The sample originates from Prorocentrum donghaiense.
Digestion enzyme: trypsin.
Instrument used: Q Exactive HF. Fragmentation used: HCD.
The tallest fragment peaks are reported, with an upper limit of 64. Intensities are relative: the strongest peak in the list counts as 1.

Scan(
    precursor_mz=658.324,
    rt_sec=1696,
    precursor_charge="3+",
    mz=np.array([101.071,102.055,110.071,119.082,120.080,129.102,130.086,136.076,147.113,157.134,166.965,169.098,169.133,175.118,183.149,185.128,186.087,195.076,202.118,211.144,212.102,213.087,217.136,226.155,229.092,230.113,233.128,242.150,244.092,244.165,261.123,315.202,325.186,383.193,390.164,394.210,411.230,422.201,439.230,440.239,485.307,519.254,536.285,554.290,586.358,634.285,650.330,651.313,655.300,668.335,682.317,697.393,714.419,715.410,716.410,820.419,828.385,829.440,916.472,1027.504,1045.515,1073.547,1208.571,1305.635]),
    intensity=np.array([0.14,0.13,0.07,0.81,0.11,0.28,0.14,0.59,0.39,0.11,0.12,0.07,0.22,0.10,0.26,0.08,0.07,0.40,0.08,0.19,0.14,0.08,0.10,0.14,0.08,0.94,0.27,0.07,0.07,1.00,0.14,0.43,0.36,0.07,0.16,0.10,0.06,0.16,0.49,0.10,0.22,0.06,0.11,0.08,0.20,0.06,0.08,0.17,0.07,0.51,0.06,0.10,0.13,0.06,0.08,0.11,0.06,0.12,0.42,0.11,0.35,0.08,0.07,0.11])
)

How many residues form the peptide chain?
18 residues in total.

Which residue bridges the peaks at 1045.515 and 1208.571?
They sit 163.056 apart, and that matches tyrosine (Y) (residue mass 163.063).

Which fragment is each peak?
imm(Q) 101.071
imm(E) 102.055
y1-H2O 129.102
y1-NH3 130.086
imm(Y) 136.076
y1 147.113
int. LA-CO 157.134
int. AP 169.098
int. PL-CO 183.149
int. LA 185.128
a2 202.118
int. PL 211.144
b2-H2O 212.102
b2-NH3 213.087
y2-H2O 226.155
int. NN 229.092
b2 230.113
int. PY-CO 233.128
int. GLA 242.150
int. DQ 244.092
y2 244.165
int. PY 261.123
y3 315.202
int. PLN 325.186
int. PYE 390.164
int. PLNN 439.230
y5 485.307
b5-H2O 536.285
b5 554.290
y6 586.358
b6-H2O 650.330
b6-NH3 651.313
b6 668.335
y7-NH3 697.393
y7 714.419
y8 829.440
y9 916.472
y10-H2O 1027.504
y10 1045.515
y11 1208.571
y12 1305.635

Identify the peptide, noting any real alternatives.
TQPLNNPYESDQTGLAPK [99%]

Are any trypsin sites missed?
Missed cleavages: none.